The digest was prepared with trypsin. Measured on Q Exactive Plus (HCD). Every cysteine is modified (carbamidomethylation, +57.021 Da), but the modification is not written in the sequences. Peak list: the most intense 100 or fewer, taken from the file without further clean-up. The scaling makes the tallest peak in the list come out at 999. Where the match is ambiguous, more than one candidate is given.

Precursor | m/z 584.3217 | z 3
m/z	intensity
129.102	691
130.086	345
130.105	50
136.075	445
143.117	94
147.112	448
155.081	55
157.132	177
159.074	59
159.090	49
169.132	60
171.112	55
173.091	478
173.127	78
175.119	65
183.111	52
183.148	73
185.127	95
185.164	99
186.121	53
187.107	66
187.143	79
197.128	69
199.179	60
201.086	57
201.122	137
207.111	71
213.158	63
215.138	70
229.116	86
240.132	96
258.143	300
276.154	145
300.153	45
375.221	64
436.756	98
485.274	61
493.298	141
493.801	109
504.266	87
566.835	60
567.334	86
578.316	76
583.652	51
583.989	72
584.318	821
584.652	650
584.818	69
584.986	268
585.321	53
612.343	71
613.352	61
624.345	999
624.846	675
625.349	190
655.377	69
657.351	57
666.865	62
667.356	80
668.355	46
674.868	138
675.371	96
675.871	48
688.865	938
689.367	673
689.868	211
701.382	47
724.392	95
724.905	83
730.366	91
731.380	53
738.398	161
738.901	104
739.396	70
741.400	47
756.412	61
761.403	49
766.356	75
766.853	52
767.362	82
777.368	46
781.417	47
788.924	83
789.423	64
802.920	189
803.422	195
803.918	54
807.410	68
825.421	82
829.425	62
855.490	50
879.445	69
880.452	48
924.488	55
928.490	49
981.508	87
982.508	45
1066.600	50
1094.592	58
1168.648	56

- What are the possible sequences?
    RRPYTVVLFDEVEK (prob. 99%)

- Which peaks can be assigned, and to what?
  147.11 y1 | 276.15 y2 | 375.22 y3 | 504.27 y4 | 766.36 y6 | 879.45 y7 | 436.76 b7^2 | 493.30 b8^2 | 566.84 b9^2 | 624.35 b10^2 | 688.87 b11^2 | 738.40 b12^2 | 802.92 b13^2 | 129.10 y1-18 | 130.09 y1-17 | 258.14 y2-18 | 788.92 y13-18^2 | 756.41 b6-17 | 578.32 prec-18^3 | 584.32 prec^3 | 173.13 internal TV-28 | 183.11 internal TV-18 | 185.16 internal VL-28 | 201.12 internal TV | 213.16 internal VL | 229.12 internal EV | 136.08 immonium Y | 130.11 y1-18 isotope | 493.80 b8^2 isotope | 584.65 prec^3 isotope | 584.99 prec^3 2nd isotope | 585.32 prec^3 3rd isotope | 624.85 b10^2 isotope | 625.35 b10^2 2nd isotope | 689.37 b11^2 isotope | 689.87 b11^2 2nd isotope | 738.90 b12^2 isotope | 739.40 b12^2 2nd isotope | 789.42 y13-18^2 isotope | 803.42 b13^2 isotope | 803.92 b13^2 2nd isotope | 880.45 y7 isotope

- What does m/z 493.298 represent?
  For m/z 493.298, the assignment is b8^2: the first 8 residues (RRPYTVVL), charge 2+.

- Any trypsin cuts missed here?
  Missed after R1; count 1.

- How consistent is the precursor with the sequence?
  Since the calculated m/z is 584.3211, the error works out to +1.1 ppm.